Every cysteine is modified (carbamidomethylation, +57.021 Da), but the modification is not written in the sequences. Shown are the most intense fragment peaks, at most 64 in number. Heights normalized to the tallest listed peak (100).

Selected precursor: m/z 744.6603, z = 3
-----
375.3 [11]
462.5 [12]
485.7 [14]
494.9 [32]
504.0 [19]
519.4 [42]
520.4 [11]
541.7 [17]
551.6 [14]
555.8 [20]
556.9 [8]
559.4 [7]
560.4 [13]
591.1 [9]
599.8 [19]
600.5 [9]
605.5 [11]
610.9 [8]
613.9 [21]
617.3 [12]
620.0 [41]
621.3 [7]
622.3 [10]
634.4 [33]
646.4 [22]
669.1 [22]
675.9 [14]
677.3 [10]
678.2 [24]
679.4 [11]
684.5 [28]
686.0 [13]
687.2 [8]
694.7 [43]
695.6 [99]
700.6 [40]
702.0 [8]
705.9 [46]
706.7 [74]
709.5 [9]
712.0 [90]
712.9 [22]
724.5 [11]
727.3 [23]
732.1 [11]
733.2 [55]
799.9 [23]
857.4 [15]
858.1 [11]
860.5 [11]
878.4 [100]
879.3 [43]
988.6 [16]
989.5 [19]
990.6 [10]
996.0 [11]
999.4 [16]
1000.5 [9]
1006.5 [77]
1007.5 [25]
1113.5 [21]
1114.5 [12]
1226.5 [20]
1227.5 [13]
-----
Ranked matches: {"LKTESSS[+79.9663]ADNIQEDDGSSLR": 0.50, "LKTESS[+79.9663]SADNIQEDDGSSLR": 0.25, "LKTES[+79.9663]SSADNIQEDDGSSLR": 0.15, "LKT[+79.9663]ESSSADNIQEDDGSSLR": 0.05}
Observed mass: 2230.959 Da
Marked peaks (best match): 375.3 = y3; 462.5 = y4; 504.0 = y9 2+; 519.4 = y5; 520.4 = y5 iso1; 559.4 = b5; 560.4 = y10 2+; 613.9 = b11 2+; 617.3 = y11 2+ or y6-NH3; 634.4 = y6; 646.4 = b6; 669.1 = b12-H2O 2+; 678.2 = b12 2+; 712.0 = p-H3PO4 3+; 799.9 = b14 2+; 857.4 = b15 2+; 860.5 = y8-H2O; 878.4 = y8; 879.3 = y8 iso1; 996.0 = y18 2+; 999.4 = b9; 1000.5 = b9 iso1; 1006.5 = y9; 1007.5 = y9 iso1; 1113.5 = b10; 1114.5 = b10 iso1; 1226.5 = b11; 1227.5 = b11 iso1

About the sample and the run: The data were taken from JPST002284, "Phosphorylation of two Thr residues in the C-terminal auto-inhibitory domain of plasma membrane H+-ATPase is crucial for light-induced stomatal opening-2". The sample is from Arabidopsis thaliana. Recorded for this sample: material: guard cell protoplasts; extract: phosphopeptide enrichment (HAMMOC titania). Digestion: trypsin. Recorded on LTQ Orbitrap. The fragment scans are low resolution (about ±0.5 m/z).